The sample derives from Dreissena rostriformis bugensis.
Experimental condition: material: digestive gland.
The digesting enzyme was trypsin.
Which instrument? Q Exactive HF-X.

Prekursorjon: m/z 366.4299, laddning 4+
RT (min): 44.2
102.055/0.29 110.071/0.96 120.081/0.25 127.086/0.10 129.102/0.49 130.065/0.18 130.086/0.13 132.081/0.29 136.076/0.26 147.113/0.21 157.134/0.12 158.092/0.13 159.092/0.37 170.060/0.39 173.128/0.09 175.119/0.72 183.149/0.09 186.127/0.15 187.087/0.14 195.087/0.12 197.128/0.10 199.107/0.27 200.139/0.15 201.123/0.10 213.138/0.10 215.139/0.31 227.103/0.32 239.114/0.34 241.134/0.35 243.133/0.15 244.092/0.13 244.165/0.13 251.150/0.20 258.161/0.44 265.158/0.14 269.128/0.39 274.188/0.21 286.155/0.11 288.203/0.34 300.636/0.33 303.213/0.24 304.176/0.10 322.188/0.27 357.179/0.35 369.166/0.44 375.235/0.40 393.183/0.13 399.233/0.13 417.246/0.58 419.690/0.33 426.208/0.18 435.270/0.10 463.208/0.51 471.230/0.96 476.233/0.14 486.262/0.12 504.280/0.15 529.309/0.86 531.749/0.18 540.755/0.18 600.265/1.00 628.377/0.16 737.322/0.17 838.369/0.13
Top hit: WVPEITHHC[Carbamidomethyl]QR
Match confidence: 99%
Alternatives: none
Formula: C64H95N21O17S
Intensity explained: 37%
Cleavages seen: 9 of 10
Protein: Small monomeric GTPase (DPMN_128980, A0A9D4H4Y2)
Order not shown by the fragments: C9-Q10
Peak assignments:
102.06 → E immonium
110.07 → H immonium
158.09 → y1-NH3
159.09 → W immonium
175.12 → y1
258.16 → a2
286.16 → b2
300.64 → y4 2+
369.17 → y5 2+
419.69 → y6 2+
426.21 → y10 3+
463.21 → y3
476.23 → y7 2+
531.75 → y8-H2O 2+
540.76 → y8 2+
600.27 → y4
737.32 → y5
838.37 → y6